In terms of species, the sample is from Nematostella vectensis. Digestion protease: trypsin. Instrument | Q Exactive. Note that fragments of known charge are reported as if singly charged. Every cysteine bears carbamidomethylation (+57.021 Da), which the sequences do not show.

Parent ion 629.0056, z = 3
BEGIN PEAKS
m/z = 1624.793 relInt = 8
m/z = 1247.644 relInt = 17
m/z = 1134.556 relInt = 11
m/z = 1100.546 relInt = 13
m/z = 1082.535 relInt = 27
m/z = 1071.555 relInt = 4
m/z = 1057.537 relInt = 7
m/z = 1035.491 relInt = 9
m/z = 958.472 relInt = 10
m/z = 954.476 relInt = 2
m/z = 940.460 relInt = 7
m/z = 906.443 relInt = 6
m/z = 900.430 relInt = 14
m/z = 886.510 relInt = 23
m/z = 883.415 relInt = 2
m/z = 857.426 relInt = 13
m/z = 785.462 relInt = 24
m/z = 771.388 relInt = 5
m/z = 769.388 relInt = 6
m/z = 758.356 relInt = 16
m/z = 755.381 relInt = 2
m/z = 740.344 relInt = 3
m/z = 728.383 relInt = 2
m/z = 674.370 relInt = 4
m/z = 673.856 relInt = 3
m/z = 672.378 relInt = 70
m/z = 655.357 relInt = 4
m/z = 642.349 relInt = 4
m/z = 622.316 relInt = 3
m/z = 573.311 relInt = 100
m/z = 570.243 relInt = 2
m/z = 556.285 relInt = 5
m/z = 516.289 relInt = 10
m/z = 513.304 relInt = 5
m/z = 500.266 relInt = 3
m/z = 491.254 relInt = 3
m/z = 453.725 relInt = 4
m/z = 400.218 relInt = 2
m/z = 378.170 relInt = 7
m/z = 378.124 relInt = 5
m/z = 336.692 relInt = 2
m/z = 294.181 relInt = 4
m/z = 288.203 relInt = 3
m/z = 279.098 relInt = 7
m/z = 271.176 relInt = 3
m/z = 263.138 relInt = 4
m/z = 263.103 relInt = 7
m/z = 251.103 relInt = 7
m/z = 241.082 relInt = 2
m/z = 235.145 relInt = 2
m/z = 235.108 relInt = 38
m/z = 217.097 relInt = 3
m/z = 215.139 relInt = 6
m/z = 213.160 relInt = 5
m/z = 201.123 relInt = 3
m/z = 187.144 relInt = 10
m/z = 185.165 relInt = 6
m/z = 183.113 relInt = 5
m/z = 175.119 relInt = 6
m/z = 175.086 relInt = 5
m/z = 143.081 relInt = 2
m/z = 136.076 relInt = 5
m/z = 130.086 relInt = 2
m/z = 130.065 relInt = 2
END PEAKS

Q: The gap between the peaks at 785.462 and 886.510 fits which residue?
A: The residue mass of threonine (T) is 101.048, which matches the gap of 101.048.

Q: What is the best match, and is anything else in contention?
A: (carb)-VKELEEEVTLVGNNLR
Assignment confidence: 85%
Not ruled out: none of these (15%)

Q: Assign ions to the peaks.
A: b1 at 143.081 | y1 at 175.119 | internal VT-H2O at 183.113 | internal LV-CO at 185.165 | internal TL-CO at 187.144 | internal VT at 201.123 | internal LV at 213.160 | internal TL at 215.139 | b2 at 271.176 | y2 at 288.203 | y6²⁺ at 336.692 | b3 at 400.218 | b4 at 513.304 | y4 at 516.289 | y5-NH3 at 556.285 | y5 at 573.311 | b5 at 642.349 | y6-NH3 at 655.357 | y6 at 672.378 | b6 at 771.388 | y7 at 785.462 | y8 at 886.510 | b7 at 900.430 | b9-H2O at 1082.535 | b9 at 1100.546

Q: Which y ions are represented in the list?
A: y1, y2, y4, y5, y6, y7 and y8.